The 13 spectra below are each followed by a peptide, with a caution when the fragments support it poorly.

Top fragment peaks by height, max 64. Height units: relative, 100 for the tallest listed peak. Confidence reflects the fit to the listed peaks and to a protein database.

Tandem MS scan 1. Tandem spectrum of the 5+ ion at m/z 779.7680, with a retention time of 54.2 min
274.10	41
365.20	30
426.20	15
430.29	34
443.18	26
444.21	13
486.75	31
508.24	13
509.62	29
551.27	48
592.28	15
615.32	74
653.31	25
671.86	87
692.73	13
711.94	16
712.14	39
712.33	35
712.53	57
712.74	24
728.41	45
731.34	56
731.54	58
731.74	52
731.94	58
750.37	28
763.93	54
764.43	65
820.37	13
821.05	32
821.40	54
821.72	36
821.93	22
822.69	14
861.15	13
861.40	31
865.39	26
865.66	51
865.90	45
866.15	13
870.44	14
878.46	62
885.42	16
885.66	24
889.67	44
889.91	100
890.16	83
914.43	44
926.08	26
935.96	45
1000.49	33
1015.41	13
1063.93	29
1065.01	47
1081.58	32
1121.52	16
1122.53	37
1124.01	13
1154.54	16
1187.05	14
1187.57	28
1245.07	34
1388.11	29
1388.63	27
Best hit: ELPPPSEEIKTGEDEDEEDNDALLKENESPDVRR (highly likely)
Matched peaks:
274.10	41	?
365.20	30	y6++
426.20	15	?
430.29	34	y3+
443.18	26	internal PSEE
444.21	13	?
486.75	31	y8++
508.24	13	internal PPPSE
509.62	29	y13+++
551.27	48	y9++
592.28	15	?
615.32	74	y10++
653.31	25	internal PPSEEI
671.86	87	y11++
692.73	13	?
711.94	16	y31^5
712.14	39	y31^5 iso1
712.33	35	y31^5 iso2
712.53	57	y31^5 iso3
712.74	24	?
728.41	45	y12++
731.34	56	y32^5
731.54	58	y32^5 iso1
731.74	52	y32^5 iso2
731.94	58	y32^5 iso3
750.37	28	b7+
763.93	54	y13++
764.43	65	y13++ iso1
820.37	13	?
821.05	32	?
821.40	54	?
821.72	36	?
821.93	22	?
822.69	14	?
861.15	13	?
861.40	31	b8-H2O+
865.39	26	?
865.66	51	?
865.90	45	?
866.15	13	?
870.44	14	?
878.46	62	y15++
885.42	16	?
885.66	24	?
889.67	44	?
889.91	100	?
890.16	83	?
914.43	44	?
926.08	26	?
935.96	45	y16++
1000.49	33	y17++
1015.41	13	?
1063.93	29	?
1065.01	47	y18++
1081.58	32	?
1121.52	16	?
1122.53	37	y19++
1124.01	13	?
1154.54	16	?
1187.05	14	y20++
1187.57	28	y20++ iso1
1245.07	34	?
1388.11	29	y24++
1388.63	27	b25-H2O++

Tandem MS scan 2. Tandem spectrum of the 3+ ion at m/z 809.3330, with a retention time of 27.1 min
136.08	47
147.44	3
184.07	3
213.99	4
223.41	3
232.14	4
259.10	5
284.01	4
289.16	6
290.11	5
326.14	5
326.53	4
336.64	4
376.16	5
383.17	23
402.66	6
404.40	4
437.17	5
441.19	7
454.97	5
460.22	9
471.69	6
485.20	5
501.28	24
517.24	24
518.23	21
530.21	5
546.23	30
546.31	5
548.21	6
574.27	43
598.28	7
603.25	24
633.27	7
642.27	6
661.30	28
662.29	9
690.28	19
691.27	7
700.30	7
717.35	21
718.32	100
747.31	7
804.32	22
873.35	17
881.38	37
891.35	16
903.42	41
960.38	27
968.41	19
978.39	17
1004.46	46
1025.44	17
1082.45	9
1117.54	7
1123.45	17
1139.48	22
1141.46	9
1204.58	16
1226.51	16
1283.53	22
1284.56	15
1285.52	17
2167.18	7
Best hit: (+42.01)-GGGGGGYGSGGSSYGSGGGSYGSGGGGGGGR (highly likely)
Matched peaks:
136.08	47	Imm-Y
147.44	3	?
184.07	3	?
213.99	4	?
223.41	3	?
232.14	4	y2+
259.10	5	internal GSGG
284.01	4	?
289.16	6	y3+
290.11	5	?
326.14	5	?
326.53	4	?
336.64	4	?
376.16	5	?
383.17	23	?
402.66	6	?
404.40	4	?
437.17	5	?
441.19	7	y11++
454.97	5	?
460.22	9	y6+
471.69	6	?
485.20	5	?
501.28	24	?
517.24	24	y7+
518.23	21	?
530.21	5	?
546.23	30	?
546.31	5	?
548.21	6	b7+
574.27	43	y8+
598.28	7	?
603.25	24	?
633.27	7	y17-H2O++
642.27	6	y17++
661.30	28	y9+
662.29	9	?
690.28	19	?
691.27	7	?
700.30	7	y10-H2O+
717.35	21	?
718.32	100	y10+
747.31	7	?
804.32	22	?
873.35	17	?
881.38	37	y11+
891.35	16	?
903.42	41	?
960.38	27	?
968.41	19	y12+
978.39	17	?
1004.46	46	?
1025.44	17	y13+
1082.45	9	y14+
1117.54	7	?
1123.45	17	?
1139.48	22	y15+
1141.46	9	?
1204.58	16	?
1226.51	16	y16+
1283.53	22	y17+
1284.56	15	?
1285.52	17	?
2167.18	7	?

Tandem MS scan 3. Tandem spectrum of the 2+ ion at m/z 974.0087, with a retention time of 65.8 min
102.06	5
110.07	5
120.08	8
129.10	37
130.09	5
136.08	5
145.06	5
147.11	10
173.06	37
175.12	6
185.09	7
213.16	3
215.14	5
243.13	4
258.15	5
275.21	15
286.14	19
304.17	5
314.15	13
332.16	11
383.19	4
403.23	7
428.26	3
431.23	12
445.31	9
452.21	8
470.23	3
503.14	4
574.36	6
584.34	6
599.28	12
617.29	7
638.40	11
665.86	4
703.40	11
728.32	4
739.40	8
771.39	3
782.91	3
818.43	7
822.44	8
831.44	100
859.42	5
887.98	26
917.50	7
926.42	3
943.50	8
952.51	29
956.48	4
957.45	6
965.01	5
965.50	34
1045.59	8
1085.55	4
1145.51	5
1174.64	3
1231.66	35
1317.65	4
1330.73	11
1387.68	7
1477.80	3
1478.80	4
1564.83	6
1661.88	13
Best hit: (+43.01)-ELPSFVGEKVDEEGLKK (almost certain)
Matched peaks:
102.06	5	Imm-E
110.07	5	?
120.08	8	Imm-F
129.10	37	y1-H2O+
130.09	5	y1-NH3+
136.08	5	?
145.06	5	a1+
147.11	10	y1+
173.06	37	b1+
175.12	6	?
185.09	7	internal PS
213.16	3	?
215.14	5	?
243.13	4	?
258.15	5	a2+
275.21	15	y2+
286.14	19	b2+
304.17	5	internal FVG
314.15	13	internal PSF-H2O
332.16	11	internal PSF
383.19	4	b3+
403.23	7	?
428.26	3	?
431.23	12	internal PSFV
445.31	9	y4+
452.21	8	b4-H2O+
470.23	3	b4+
503.14	4	?
574.36	6	y5+
584.34	6	?
599.28	12	b5-H2O+
617.29	7	b5+
638.40	11	?
665.86	4	y12++
703.40	11	y6+
728.32	4	?
739.40	8	y13++
771.39	3	?
782.91	3	y14++
818.43	7	y7+
822.44	8	y15-H2O++
831.44	100	y15++
859.42	5	?
887.98	26	y16++
917.50	7	y8+
926.42	3	?
943.50	8	?
952.51	29	?
956.48	4	?
957.45	6	?
965.01	5	parent-H2O++
965.50	34	parent-NH3++
1045.59	8	y9+
1085.55	4	?
1145.51	5	?
1174.64	3	y10+
1231.66	35	y11+
1317.65	4	?
1330.73	11	y12+
1387.68	7	?
1477.80	3	y13+
1478.80	4	y13+ iso1
1564.83	6	y14+
1661.88	13	y15+

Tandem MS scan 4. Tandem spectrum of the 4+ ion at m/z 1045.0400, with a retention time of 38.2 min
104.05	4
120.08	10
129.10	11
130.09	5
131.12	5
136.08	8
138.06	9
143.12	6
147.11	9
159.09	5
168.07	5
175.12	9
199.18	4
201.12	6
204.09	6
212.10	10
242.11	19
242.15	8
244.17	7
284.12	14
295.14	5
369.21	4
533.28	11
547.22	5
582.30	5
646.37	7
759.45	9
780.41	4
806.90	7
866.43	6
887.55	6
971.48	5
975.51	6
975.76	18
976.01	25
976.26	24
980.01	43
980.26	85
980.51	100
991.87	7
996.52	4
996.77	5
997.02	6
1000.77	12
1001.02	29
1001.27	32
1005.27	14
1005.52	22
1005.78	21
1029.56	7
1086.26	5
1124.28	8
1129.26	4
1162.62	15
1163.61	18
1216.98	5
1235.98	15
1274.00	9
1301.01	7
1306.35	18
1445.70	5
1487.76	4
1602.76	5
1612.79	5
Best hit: ASTPN(+0.98)GYDNGIIWATWKTRWYSMKKTTMKIIPFNR (about even); or ASTPNGYDN(+0.98)GIIWATWKTRWYSMKKTTMKIIPFNR (less likely); or ASTPNGYDNGIIWATWKTRWYSMKKTTMKIIPFNR with an M+1 precursor (less likely)
Matched peaks for the first candidate:
104.05	4	Imm-M
120.08	10	Imm-F
129.10	11	?
130.09	5	?
131.12	5	?
136.08	8	Imm-Y
138.06	9	?
143.12	6	?
147.11	9	?
159.09	5	Imm-W
168.07	5	?
175.12	9	y1+
199.18	4	?
201.12	6	?
204.09	6	?
212.10	10	?
242.11	19	b3-H2O+
242.15	8	?
244.17	7	?
284.12	14	?
295.14	5	?
369.21	4	?
533.28	11	y4+
547.22	5	?
582.30	5	?
646.37	7	y5+
759.45	9	y6+
780.41	4	?
806.90	7	?
866.43	6	?
887.55	6	y7+
971.48	5	?
975.51	6	?
975.76	18	?
976.01	25	?
976.26	24	?
980.01	43	?
980.26	85	y32++++
980.51	100	y32++++ iso1
991.87	7	y23+++
996.52	4	?
996.77	5	?
997.02	6	?
1000.77	12	?
1001.02	29	?
1001.27	32	?
1005.27	14	?
1005.52	22	y33++++
1005.78	21	y33++++ iso1
1029.56	7	y24+++
1086.26	5	y26+++
1124.28	8	y27+++
1129.26	4	?
1162.62	15	y28+++
1163.61	18	?
1216.98	5	y29+++
1235.98	15	y30+++
1274.00	9	?
1301.01	7	?
1306.35	18	?
1445.70	5	?
1487.76	4	?
1602.76	5	?
1612.79	5	?

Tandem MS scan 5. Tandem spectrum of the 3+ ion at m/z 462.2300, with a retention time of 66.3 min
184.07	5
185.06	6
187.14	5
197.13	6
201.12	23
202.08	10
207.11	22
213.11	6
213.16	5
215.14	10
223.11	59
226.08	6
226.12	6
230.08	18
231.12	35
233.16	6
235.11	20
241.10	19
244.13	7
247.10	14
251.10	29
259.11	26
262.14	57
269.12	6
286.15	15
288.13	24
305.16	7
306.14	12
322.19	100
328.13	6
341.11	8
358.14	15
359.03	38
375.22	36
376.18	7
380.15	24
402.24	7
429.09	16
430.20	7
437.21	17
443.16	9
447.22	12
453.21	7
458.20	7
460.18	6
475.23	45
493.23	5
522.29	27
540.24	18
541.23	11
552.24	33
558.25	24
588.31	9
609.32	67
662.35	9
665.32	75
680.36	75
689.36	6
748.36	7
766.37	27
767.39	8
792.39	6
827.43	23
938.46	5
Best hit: SLN(+0.98)NQFASFIDK (about even); or SLNN(+0.98)QFASFIDK (about even)
Matched peaks for the first candidate:
184.07	5	?
185.06	6	?
187.14	5	?
197.13	6	?
201.12	23	b2+
202.08	10	?
207.11	22	?
213.11	6	?
213.16	5	?
215.14	10	?
223.11	59	?
226.08	6	?
226.12	6	?
230.08	18	?
231.12	35	?
233.16	6	?
235.11	20	?
241.10	19	?
244.13	7	y2-H2O+
247.10	14	?
251.10	29	?
259.11	26	?
262.14	57	y2+
269.12	6	?
286.15	15	?
288.13	24	internal FAS-H2O
305.16	7	?
306.14	12	internal FAS
322.19	100	?
328.13	6	?
341.11	8	?
358.14	15	internal N(+0.98)NQ
359.03	38	?
375.22	36	y3+
376.18	7	internal FID
380.15	24	?
402.24	7	?
429.09	16	?
430.20	7	b4+
437.21	17	?
443.16	9	?
447.22	12	?
453.21	7	internal FASF
458.20	7	?
460.18	6	?
475.23	45	?
493.23	5	?
522.29	27	y4+
540.24	18	b5-H2O+
541.23	11	b5-NH3+
552.24	33	?
558.25	24	b5+
588.31	9	?
609.32	67	y5+
662.35	9	y6-H2O+
665.32	75	?
680.36	75	y6+
689.36	6	?
748.36	7	?
766.37	27	?
767.39	8	?
792.39	6	?
827.43	23	y7+
938.46	5	y8-NH3+

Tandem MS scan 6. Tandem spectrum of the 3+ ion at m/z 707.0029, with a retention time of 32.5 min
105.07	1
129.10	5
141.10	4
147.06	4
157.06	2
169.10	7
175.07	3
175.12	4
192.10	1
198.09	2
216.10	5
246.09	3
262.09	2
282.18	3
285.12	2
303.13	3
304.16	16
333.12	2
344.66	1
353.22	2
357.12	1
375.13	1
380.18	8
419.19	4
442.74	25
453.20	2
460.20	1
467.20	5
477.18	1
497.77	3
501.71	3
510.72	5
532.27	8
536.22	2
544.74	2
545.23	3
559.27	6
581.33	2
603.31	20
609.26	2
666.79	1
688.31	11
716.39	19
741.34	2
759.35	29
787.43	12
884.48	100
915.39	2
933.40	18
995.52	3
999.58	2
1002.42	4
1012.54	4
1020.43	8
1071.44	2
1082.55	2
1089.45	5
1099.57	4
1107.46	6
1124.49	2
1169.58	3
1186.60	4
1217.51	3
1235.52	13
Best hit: (+43.01)-KTDDVEAMSSQPALALDER (almost certain)
Matched peaks:
105.07	1	?
129.10	5	?
141.10	4	internal PA-CO
147.06	4	?
157.06	2	internal SS-H2O
169.10	7	internal PA
175.07	3	internal SS
175.12	4	y1+
192.10	1	?
198.09	2	internal SQ-H2O
216.10	5	internal SQ
246.09	3	?
262.09	2	?
282.18	3	internal PAL
285.12	2	internal SSQ-H2O
303.13	3	internal SSQ
304.16	16	y2+
333.12	2	?
344.66	1	?
353.22	2	internal PALA
357.12	1	?
375.13	1	?
380.18	8	?
419.19	4	y3+
442.74	25	y8++
453.20	2	?
460.20	1	?
467.20	5	b8++
477.18	1	?
497.77	3	y9-H2O++
501.71	3	b9-H2O++
510.72	5	b9++
532.27	8	y4+
536.22	2	?
544.74	2	?
545.23	3	b10-H2O++
559.27	6	?
581.33	2	internal PALALD
603.31	20	y5+
609.26	2	b11-H2O++
666.79	1	b12++
688.31	11	?
716.39	19	y6+
741.34	2	?
759.35	29	?
787.43	12	y7+
884.48	100	y8+
915.39	2	b8-H2O+
933.40	18	b8+
995.52	3	y9-NH3+
999.58	2	?
1002.42	4	b9-H2O+
1012.54	4	y9+
1020.43	8	b9+
1071.44	2	?
1082.55	2	y10-NH3+
1089.45	5	b10-H2O+
1099.57	4	y10+
1107.46	6	b10+
1124.49	2	?
1169.58	3	y11-NH3+
1186.60	4	y11+
1217.51	3	b11-H2O+
1235.52	13	b11+

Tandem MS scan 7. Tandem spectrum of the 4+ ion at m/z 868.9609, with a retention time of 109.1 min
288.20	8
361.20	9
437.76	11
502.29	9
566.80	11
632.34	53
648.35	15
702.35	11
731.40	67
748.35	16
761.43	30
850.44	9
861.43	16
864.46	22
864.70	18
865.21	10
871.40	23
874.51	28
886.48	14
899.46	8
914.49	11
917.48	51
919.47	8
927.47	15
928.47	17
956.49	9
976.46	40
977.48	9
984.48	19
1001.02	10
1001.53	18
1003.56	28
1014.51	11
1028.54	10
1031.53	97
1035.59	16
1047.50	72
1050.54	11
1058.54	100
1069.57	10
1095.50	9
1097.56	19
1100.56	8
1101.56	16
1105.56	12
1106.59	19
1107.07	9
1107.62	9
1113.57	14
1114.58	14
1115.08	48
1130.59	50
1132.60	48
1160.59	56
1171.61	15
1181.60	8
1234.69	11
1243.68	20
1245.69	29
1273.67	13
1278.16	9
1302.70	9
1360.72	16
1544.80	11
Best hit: RYTLNILEEIGGGQKVNDDIIVNWVNETLR with an M+1 precursor (highly likely)
Matched peaks:
288.20	8	y2+
361.20	9	?
437.76	11	b7++
502.29	9	b8++
566.80	11	b9++
632.34	53	y5+
648.35	15	b5+
702.35	11	?
731.40	67	y6+
748.35	16	?
761.43	30	b6+
850.44	9	?
861.43	16	?
864.46	22	parent-NH3++++
864.70	18	parent-NH3++++ iso1
865.21	10	?
871.40	23	?
874.51	28	b7+
886.48	14	b16++
899.46	8	y7-H2O+
914.49	11	b24+++
917.48	51	y7+
919.47	8	?
927.47	15	?
928.47	17	?
956.49	9	?
976.46	40	?
977.48	9	?
984.48	19	?
1001.02	10	b18++
1001.53	18	b18++ iso1
1003.56	28	b8+
1014.51	11	y8-NH3+
1028.54	10	y17++
1031.53	97	y8+
1035.59	16	?
1047.50	72	?
1050.54	11	?
1058.54	100	b19++
1069.57	10	?
1095.50	9	?
1097.56	19	?
1100.56	8	?
1101.56	16	?
1105.56	12	y20-NH3++
1106.59	19	?
1107.07	9	?
1107.62	9	?
1113.57	14	y9-NH3+
1114.58	14	b9-H2O+
1115.08	48	b20++
1130.59	50	y9+
1132.60	48	b9+
1160.59	56	?
1171.61	15	b21++
1181.60	8	?
1234.69	11	?
1243.68	20	y10+
1245.69	29	b10+
1273.67	13	?
1278.16	9	?
1302.70	9	b11+
1360.72	16	?
1544.80	11	b14+

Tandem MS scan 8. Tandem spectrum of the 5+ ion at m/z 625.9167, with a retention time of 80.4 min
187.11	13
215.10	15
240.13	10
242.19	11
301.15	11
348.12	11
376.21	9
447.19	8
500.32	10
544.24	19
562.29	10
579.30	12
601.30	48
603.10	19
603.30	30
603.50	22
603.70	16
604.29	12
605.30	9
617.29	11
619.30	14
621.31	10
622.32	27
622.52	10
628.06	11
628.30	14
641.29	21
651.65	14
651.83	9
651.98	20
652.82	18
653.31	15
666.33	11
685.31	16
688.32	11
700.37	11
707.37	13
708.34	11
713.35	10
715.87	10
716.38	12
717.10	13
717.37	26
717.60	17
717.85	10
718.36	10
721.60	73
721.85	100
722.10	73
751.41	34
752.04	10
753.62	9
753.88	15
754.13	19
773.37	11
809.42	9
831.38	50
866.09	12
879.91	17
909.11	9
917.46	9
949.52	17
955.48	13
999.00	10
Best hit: LKGTEDEVEKYSESVKEAQEKLEQAEK with an M+1 precursor (more likely than not); or LKGTEDEVEKYSESVKEAQ(+0.98)EKLEQAEK (less likely)
Matched peaks for the first candidate:
187.11	13	?
215.10	15	?
240.13	10	?
242.19	11	b2+
301.15	11	?
348.12	11	?
376.21	9	?
447.19	8	?
500.32	10	?
544.24	19	?
562.29	10	?
579.30	12	?
601.30	48	?
603.10	19	?
603.30	30	?
603.50	22	?
603.70	16	?
604.29	12	y5+
605.30	9	?
617.29	11	?
619.30	14	?
621.31	10	?
622.32	27	parent-NH3^5
622.52	10	parent-NH3^5 iso1
628.06	11	?
628.30	14	?
641.29	21	?
651.65	14	?
651.83	9	y11++
651.98	20	?
652.82	18	?
653.31	15	?
666.33	11	?
685.31	16	?
688.32	11	?
700.37	11	?
707.37	13	y12-NH3++
708.34	11	?
713.35	10	?
715.87	10	y12++
716.38	12	?
717.10	13	?
717.37	26	y6+
717.60	17	?
717.85	10	?
718.36	10	?
721.60	73	?
721.85	100	?
722.10	73	?
751.41	34	?
752.04	10	?
753.62	9	?
753.88	15	?
754.13	19	?
773.37	11	b7+
809.42	9	?
831.38	50	?
866.09	12	y22+++
879.91	17	?
909.11	9	y23+++
917.46	9	?
949.52	17	?
955.48	13	?
999.00	10	?

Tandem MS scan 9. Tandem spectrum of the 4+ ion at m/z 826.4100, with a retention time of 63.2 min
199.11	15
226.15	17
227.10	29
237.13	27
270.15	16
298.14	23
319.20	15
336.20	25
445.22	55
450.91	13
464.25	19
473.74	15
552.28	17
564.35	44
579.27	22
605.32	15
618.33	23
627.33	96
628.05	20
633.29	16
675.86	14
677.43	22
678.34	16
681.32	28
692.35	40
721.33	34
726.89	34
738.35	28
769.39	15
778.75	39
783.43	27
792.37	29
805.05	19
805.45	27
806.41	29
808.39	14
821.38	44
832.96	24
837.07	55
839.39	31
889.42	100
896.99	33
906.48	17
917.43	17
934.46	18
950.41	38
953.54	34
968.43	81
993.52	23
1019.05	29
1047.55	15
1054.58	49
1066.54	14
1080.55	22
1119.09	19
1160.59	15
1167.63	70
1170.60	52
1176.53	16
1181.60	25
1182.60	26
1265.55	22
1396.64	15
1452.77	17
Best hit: VHVSEEGTEPEAMLQVLGPKPALPAGTEDTAK with an M+1 precursor (highly likely)
Matched peaks:
199.11	15	internal EP-CO
226.15	17	internal PK
227.10	29	internal EP
237.13	27	b2+
270.15	16	?
298.14	23	internal PEA
319.20	15	y3+
336.20	25	b3+
445.22	55	y9++
450.91	13	?
464.25	19	?
473.74	15	?
552.28	17	b5+
564.35	44	?
579.27	22	?
605.32	15	?
618.33	23	?
627.33	96	?
628.05	20	?
633.29	16	b12++
675.86	14	?
677.43	22	?
678.34	16	?
681.32	28	b6+
692.35	40	?
721.33	34	y7+
726.89	34	y15++
738.35	28	b7+
769.39	15	?
778.75	39	y23+++
783.43	27	y16++
792.37	29	y8+
805.05	19	?
805.45	27	?
806.41	29	?
808.39	14	?
821.38	44	b8-H2O+
832.96	24	y17++
837.07	55	?
839.39	31	b8+
889.42	100	y9+
896.99	33	y18++
906.48	17	?
917.43	17	?
934.46	18	?
950.41	38	?
953.54	34	y19++
968.43	81	b9+
993.52	23	?
1019.05	29	y20++
1047.55	15	?
1054.58	49	y21++
1066.54	14	b20++
1080.55	22	?
1119.09	19	y22++
1160.59	15	?
1167.63	70	y23++
1170.60	52	y12+
1176.53	16	?
1181.60	25	?
1182.60	26	?
1265.55	22	b12+
1396.64	15	?
1452.77	17	y15+

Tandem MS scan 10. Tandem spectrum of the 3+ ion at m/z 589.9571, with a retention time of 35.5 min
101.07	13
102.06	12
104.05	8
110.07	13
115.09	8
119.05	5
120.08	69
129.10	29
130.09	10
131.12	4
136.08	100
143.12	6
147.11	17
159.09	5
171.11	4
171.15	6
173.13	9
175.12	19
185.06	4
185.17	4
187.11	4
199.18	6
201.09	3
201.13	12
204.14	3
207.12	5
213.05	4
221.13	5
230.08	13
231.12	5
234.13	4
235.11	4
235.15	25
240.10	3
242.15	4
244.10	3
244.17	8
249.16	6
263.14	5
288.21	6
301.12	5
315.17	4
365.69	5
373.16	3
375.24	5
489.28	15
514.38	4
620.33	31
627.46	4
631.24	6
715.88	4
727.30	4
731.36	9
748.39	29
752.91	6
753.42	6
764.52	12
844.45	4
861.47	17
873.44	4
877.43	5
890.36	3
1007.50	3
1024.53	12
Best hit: DNAKN(+0.98)SLYLQMNSLR (more likely than not); or DNAKNSLYLQMNSLR with an M+1 precursor (less likely)
Matched peaks for the first candidate:
101.07	13	Imm-Q
102.06	12	?
104.05	8	Imm-M
110.07	13	?
115.09	8	?
119.05	5	?
120.08	69	?
129.10	29	?
130.09	10	?
131.12	4	?
136.08	100	Imm-Y
143.12	6	?
147.11	17	?
159.09	5	?
171.11	4	?
171.15	6	?
173.13	9	internal SL-CO
175.12	19	y1+
185.06	4	?
185.17	4	?
187.11	4	?
199.18	6	?
201.09	3	?
201.13	12	internal SL
204.14	3	?
207.12	5	?
213.05	4	b2-NH3+
221.13	5	?
230.08	13	b2+
231.12	5	?
234.13	4	?
235.11	4	?
235.15	25	?
240.10	3	?
242.15	4	internal LQ
244.10	3	?
244.17	8	?
249.16	6	?
263.14	5	?
288.21	6	y2+
301.12	5	b3+
315.17	4	internal AKN(+0.98)
365.69	5	y6-H2O++
373.16	3	?
375.24	5	y3+
489.28	15	y4+
514.38	4	?
620.33	31	y5+
627.46	4	?
631.24	6	?
715.88	4	?
727.30	4	?
731.36	9	y6-NH3+
748.39	29	y6+
752.91	6	?
753.42	6	?
764.52	12	?
844.45	4	y7-NH3+
861.47	17	y7+
873.44	4	?
877.43	5	?
890.36	3	?
1007.50	3	y8-NH3+
1024.53	12	y8+

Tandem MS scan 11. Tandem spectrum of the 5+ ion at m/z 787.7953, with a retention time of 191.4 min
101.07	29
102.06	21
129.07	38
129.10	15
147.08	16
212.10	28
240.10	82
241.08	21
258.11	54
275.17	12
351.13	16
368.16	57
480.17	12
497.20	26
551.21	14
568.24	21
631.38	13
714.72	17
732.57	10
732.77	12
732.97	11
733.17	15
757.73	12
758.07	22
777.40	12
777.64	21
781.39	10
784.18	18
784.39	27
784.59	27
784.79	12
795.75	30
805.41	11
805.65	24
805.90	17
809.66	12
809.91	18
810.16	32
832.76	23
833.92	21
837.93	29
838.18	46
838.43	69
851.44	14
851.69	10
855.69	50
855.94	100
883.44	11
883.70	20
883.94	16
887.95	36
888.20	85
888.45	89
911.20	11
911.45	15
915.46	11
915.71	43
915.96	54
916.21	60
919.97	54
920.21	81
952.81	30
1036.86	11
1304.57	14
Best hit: EQQEAIEHIDEVQNEIDRLNEQASEEILKVEQK with an M+1 precursor (highly likely)
Matched peaks:
101.07	29	Imm-Q
102.06	21	a1+
129.07	38	?
129.10	15	y1-H2O+
147.08	16	?
212.10	28	?
240.10	82	b2-H2O+
241.08	21	b2-NH3+
258.11	54	b2+
275.17	12	y2+
351.13	16	?
368.16	57	b3-H2O+
480.17	12	?
497.20	26	b4-H2O+
551.21	14	?
568.24	21	b5-H2O+
631.38	13	y5+
714.72	17	y18+++
732.57	10	?
732.77	12	?
732.97	11	?
733.17	15	?
757.73	12	y19+++
758.07	22	y19+++ iso1
777.40	12	?
777.64	21	?
781.39	10	?
784.18	18	parent-NH3^5
784.39	27	parent-NH3^5 iso1
784.59	27	parent-NH3^5 iso2
784.79	12	parent-NH3^5 iso3
795.75	30	y20+++
805.41	11	?
805.65	24	?
805.90	17	?
809.66	12	?
809.91	18	?
810.16	32	?
832.76	23	?
833.92	21	?
837.93	29	?
838.18	46	?
838.43	69	y21+++
851.44	14	?
851.69	10	?
855.69	50	?
855.94	100	?
883.44	11	?
883.70	20	?
883.94	16	?
887.95	36	?
888.20	85	?
888.45	89	?
911.20	11	?
911.45	15	?
915.46	11	?
915.71	43	?
915.96	54	?
916.21	60	?
919.97	54	?
920.21	81	?
952.81	30	y24+++
1036.86	11	?
1304.57	14	b11-H2O+

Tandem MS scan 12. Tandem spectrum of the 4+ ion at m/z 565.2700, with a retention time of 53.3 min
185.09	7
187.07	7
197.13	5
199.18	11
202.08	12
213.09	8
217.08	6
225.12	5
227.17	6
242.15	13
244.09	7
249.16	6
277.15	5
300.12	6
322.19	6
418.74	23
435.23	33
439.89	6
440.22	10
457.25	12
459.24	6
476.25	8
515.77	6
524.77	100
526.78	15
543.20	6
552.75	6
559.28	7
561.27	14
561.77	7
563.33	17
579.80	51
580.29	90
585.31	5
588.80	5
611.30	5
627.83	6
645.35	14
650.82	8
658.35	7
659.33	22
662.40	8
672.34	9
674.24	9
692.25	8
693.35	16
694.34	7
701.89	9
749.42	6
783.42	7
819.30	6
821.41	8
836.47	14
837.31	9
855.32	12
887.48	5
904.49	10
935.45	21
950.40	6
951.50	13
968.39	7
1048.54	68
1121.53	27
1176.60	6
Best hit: GGETSEMYLIQPDSSVKPYR with an M+1 precursor (highly likely)
Matched peaks:
185.09	7	internal PD-CO
187.07	7	internal GE
197.13	5	?
199.18	11	internal LI-CO
202.08	12	?
213.09	8	internal PD
217.08	6	internal SE
225.12	5	?
227.17	6	internal LI
242.15	13	internal IQ
244.09	7	b3+
249.16	6	internal YL-CO
277.15	5	internal YL
300.12	6	internal PDS
322.19	6	?
418.74	23	y7++
435.23	33	y3+
439.89	6	?
440.22	10	?
457.25	12	?
459.24	6	?
476.25	8	y8++
515.77	6	y9-H2O++
524.77	100	y9++
526.78	15	?
543.20	6	b6-H2O+
552.75	6	?
559.28	7	?
561.27	14	?
561.77	7	?
563.33	17	y4+
579.80	51	y10-H2O++
580.29	90	y10-NH3++
585.31	5	?
588.80	5	y10++
611.30	5	?
627.83	6	?
645.35	14	y11++
650.82	8	?
658.35	7	?
659.33	22	?
662.40	8	y5+
672.34	9	?
674.24	9	b7-H2O+
692.25	8	b7+
693.35	16	?
694.34	7	?
701.89	9	y12++
749.42	6	y6+
783.42	7	y13++
819.30	6	?
821.41	8	?
836.47	14	y7+
837.31	9	b8-H2O+
855.32	12	b8+
887.48	5	?
904.49	10	?
935.45	21	?
950.40	6	b9-H2O+
951.50	13	y8+
968.39	7	b9+
1048.54	68	y9+
1121.53	27	?
1176.60	6	y10+

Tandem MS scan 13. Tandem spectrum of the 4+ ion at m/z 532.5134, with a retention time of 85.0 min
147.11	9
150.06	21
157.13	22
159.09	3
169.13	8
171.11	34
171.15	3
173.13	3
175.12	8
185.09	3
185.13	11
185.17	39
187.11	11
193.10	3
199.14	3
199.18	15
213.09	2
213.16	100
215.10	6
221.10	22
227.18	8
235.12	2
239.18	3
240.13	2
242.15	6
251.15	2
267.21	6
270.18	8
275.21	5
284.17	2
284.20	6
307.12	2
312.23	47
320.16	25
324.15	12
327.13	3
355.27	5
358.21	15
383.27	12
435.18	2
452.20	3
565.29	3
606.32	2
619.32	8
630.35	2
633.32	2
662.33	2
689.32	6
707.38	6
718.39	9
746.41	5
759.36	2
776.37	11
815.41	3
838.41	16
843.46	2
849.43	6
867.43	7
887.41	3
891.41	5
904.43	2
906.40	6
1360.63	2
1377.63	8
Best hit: LALQWHPDNFQNEEEKK with an M+1 precursor (highly likely)
Matched peaks:
147.11	9	y1+
150.06	21	?
157.13	22	a2+
159.09	3	Imm-W
169.13	8	?
171.11	34	?
171.15	3	?
173.13	3	?
175.12	8	?
185.09	3	?
185.13	11	b2+
185.17	39	?
187.11	11	?
193.10	3	?
199.14	3	?
199.18	15	?
213.09	2	?
213.16	100	?
215.10	6	?
221.10	22	?
227.18	8	?
235.12	2	?
239.18	3	?
240.13	2	?
242.15	6	?
251.15	2	?
267.21	6	?
270.18	8	?
275.21	5	y2+
284.17	2	?
284.20	6	?
307.12	2	?
312.23	47	?
320.16	25	?
324.15	12	?
327.13	3	?
355.27	5	?
358.21	15	?
383.27	12	?
435.18	2	?
452.20	3	?
565.29	3	?
606.32	2	?
619.32	8	?
630.35	2	?
633.32	2	?
662.33	2	y5+
689.32	6	y11++
707.38	6	?
718.39	9	?
746.41	5	?
759.36	2	y6-NH3+
776.37	11	y6+
815.41	3	?
838.41	16	?
843.46	2	?
849.43	6	?
867.43	7	?
887.41	3	y7-NH3+
891.41	5	?
904.43	2	y7+
906.40	6	y14-NH3++
1360.63	2	?
1377.63	8	y11+

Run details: The sample comes from Homo sapiens. The enzyme used for digestion was trypsin. These are HCD spectra.